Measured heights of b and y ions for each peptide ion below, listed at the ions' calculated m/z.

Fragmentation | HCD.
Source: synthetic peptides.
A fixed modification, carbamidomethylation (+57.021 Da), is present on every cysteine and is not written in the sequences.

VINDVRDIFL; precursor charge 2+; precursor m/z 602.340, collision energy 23
| 132.102 | 14 | = y1+
| 213.160 | 44 | = b2+
| 279.170 | 51 | = y2+
| 327.203 | 6 | = b3+
| 406.717 | 5 | = b7++
| 442.230 | 6 | = b4+
| 463.259 | 15 | = b8++
| 496.264 | 4 | = y8++
| 536.793 | 15 | = b9++
| 541.298 | 2 | = b5+
| 552.806 | 7 | = y9++
| 663.382 | 10 | = y5+
| 697.399 | 3 | = b6+
| 762.451 | 13 | = y6+
| 812.426 | 9 | = b7+
| 877.478 | 13 | = y7+
| 925.510 | 69 | = b8+
| 991.521 | 100 | = y8+
| 1072.579 | 22 | = b9+
| 1104.605 | 6 | = y9+

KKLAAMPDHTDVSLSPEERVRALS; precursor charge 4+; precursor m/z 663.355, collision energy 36
| 106.050 | 4 | = y1+
| 110.071 | 44 | = imm. H
| 129.102 | 100 | = b2++
| 215.137 | 2 | = b6+++
| 219.134 | 6 | = y2+
| 257.197 | 17 | = b2+
| 351.224 | 6 | = y6++
| 370.281 | 9 | = b3+
| 415.746 | 26 | = y7++
| 428.241 | 1 | = b8++
| 441.318 | 4 | = b4+
| 446.272 | 4 | = y4+
| 496.771 | 5 | = b9++
| 512.355 | 4 | = b5+
| 528.793 | 5 | = y9++
| 545.341 | 3 | = y5+
| 547.295 | 2 | = b10++
| 572.309 | 6 | = y10++
| 599.315 | 14 | = y16+++
| 604.808 | 3 | = b11++
| 628.852 | 6 | = y11++
| 637.657 | 3 | = y17+++
| 643.396 | 6 | = b6+
| 654.342 | 3 | = b12++
| 670.008 | 27 | = y18+++
| 672.367 | 20 | = y12++
| 697.858 | 1 | = b13++
| 701.442 | 2 | = y6+
| 713.688 | 8 | = y19+++
| 721.902 | 39 | = y13++
| 737.367 | 5 | = y20+++
| 761.046 | 6 | = y21+++
| 779.415 | 30 | = y14++
| 798.741 | 7 | = y22+++
| 829.939 | 34 | = y15++
| 841.439 | 3 | = y23+++
| 846.443 | 1 | = b16++
| 855.476 | 6 | = b8+
| 898.469 | 21 | = y16++
| 955.982 | 6 | = y17++
| 1004.508 | 34 | = y18++
| 1070.029 | 2 | = y19++
| 1105.547 | 3 | = y20++
| 1141.066 | 2 | = y21++
| 1143.612 | 1 | = y10+

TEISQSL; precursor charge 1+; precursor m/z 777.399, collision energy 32
| 132.102 | 7 | = y1+
| 219.134 | 10 | = y2+
| 231.098 | 100 | = b2+
| 344.182 | 27 | = b3+
| 347.193 | 8 | = y3+
| 431.214 | 12 | = b4+
| 434.225 | 6 | = y4+
| 547.309 | 3 | = y5+
| 559.272 | 3 | = b5+
| 646.304 | 6 | = b6+

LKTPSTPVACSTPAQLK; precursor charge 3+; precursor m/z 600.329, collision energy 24
| 147.113 | 5 | = y1+
| 242.186 | 25 | = b2+
| 260.197 | 7 | = y2+
| 278.676 | 17 | = y5++
| 329.200 | 8 | = y6++
| 343.234 | 10 | = b3+
| 363.213 | 25 | = b7++
| 388.255 | 2 | = y3+
| 412.747 | 23 | = b8++
| 448.266 | 29 | = b9++
| 452.731 | 37 | = y8++
| 459.293 | 3 | = y4+
| 488.250 | 27 | = y9++
| 527.319 | 2 | = b5+
| 528.281 | 19 | = b10++
| 556.345 | 100 | = y5+
| 571.797 | 6 | = b11++
| 586.311 | 45 | = y11++
| 622.321 | 15 | = b12++
| 628.366 | 20 | = b6+
| 636.834 | 4 | = y12++
| 657.393 | 33 | = y6+
| 728.877 | 14 | = y14++
| 744.425 | 72 | = y7+
| 770.395 | 6 | = b15++
| 779.401 | 30 | = y15++
| 824.488 | 35 | = b8+
| 826.937 | 3 | = b16++
| 843.448 | 2 | = y16++
| 895.525 | 25 | = b9+
| 904.456 | 53 | = y8+
| 975.493 | 48 | = y9+
| 1055.555 | 5 | = b10+
| 1074.561 | 4 | = y10+
| 1142.587 | 3 | = b11+
| 1171.614 | 3 | = y11+
| 1243.635 | 4 | = b12+

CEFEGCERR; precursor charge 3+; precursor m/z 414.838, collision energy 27
| 166.114 | 3 | = y2++
| 175.119 | 5 | = y1+
| 290.081 | 7 | = b2+
| 331.220 | 4 | = y2+
| 339.161 | 29 | = y5++
| 403.682 | 26 | = y6++
| 437.149 | 1 | = b3+
| 477.217 | 100 | = y7++
| 541.738 | 31 | = y8++

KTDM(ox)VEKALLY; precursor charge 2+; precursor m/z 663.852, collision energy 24
| 182.081 | 11 | = y1+
| 230.150 | 3 | = b2+
| 295.165 | 22 | = y2+
| 345.177 | 5 | = b3+
| 408.249 | 2 | = y3+
| 460.231 | 4 | = b8++
| 479.286 | 1 | = y4+
| 492.212 | 3 | = b4+
| 516.773 | 30 | = b9++
| 573.315 | 100 | = b10++
| 591.281 | 9 | = b5+
| 607.381 | 3 | = y5+
| 720.323 | 14 | = b6+
| 736.424 | 3 | = y6+
| 848.418 | 6 | = b7+
| 919.455 | 7 | = b8+
| 982.528 | 4 | = y8+
| 1032.539 | 19 | = b9+
| 1097.555 | 3 | = y9+
| 1198.602 | 5 | = y10+

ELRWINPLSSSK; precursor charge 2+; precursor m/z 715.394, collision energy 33
| 147.113 | 25 | = y1+
| 234.145 | 35 | = y2+
| 243.134 | 1 | = b2+
| 321.177 | 35 | = y3+
| 399.235 | 13 | = b3+
| 406.724 | 17 | = b6++
| 408.209 | 48 | = y4+
| 455.251 | 23 | = b7++
| 511.793 | 4 | = b8++
| 521.293 | 3 | = y5+
| 555.309 | 6 | = b9++
| 585.314 | 5 | = b4+
| 594.330 | 3 | = y10++
| 618.346 | 38 | = y6+
| 650.872 | 33 | = y11++
| 698.398 | 20 | = b5+
| 732.389 | 16 | = y7+
| 812.441 | 100 | = b6+
| 845.473 | 4 | = y8+
| 909.494 | 4 | = b7+
| 1022.578 | 31 | = b8+
| 1031.552 | 8 | = y9+
| 1109.610 | 19 | = b9+
| 1196.642 | 14 | = b10+
| 1283.674 | 13 | = b11+